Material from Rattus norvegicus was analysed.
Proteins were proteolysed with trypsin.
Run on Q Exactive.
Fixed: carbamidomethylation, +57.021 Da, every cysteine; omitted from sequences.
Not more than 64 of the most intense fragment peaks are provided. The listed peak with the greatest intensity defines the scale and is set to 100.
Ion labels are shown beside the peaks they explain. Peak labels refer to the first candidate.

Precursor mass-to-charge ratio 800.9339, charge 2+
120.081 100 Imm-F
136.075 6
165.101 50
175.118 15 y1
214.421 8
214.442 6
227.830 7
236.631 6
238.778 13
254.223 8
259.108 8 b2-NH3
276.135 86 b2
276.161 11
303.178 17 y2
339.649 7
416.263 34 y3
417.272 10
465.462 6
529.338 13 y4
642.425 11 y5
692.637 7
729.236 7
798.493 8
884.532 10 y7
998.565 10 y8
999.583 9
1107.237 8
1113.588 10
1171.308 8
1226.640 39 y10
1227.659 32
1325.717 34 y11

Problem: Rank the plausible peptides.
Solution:
1. FQVNNNNQLLLQR | 99%

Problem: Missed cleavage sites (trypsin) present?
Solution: Missed sites: 0.